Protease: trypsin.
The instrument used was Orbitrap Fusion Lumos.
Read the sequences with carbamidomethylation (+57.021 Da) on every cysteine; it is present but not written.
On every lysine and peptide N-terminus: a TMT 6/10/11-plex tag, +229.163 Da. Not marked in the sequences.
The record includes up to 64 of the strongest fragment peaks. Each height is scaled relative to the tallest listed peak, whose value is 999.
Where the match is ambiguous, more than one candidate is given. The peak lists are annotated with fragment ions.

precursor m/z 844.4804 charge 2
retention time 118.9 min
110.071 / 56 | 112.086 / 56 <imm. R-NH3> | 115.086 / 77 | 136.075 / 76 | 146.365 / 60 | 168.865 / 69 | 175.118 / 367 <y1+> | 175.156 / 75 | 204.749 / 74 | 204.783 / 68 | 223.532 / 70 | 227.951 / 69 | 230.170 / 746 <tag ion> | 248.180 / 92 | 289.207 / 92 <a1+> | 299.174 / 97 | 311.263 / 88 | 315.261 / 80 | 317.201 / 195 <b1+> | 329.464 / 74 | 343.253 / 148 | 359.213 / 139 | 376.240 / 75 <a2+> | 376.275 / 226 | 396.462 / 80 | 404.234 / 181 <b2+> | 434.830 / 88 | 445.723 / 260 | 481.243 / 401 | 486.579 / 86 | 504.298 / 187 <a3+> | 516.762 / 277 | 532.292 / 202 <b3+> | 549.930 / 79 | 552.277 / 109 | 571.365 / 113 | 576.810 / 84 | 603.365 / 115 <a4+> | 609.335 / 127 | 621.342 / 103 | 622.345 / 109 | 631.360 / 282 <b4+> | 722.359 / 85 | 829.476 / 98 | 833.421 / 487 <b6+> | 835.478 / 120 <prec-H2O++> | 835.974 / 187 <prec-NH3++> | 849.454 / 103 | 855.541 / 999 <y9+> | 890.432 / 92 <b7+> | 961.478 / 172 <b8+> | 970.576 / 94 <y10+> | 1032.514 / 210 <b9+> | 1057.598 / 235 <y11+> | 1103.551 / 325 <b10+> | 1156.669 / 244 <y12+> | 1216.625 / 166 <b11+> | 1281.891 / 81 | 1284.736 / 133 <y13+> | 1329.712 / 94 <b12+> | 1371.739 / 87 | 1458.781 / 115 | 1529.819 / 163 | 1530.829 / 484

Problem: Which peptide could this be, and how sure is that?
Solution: SSQVSDGAAALLLAR, probability 0.99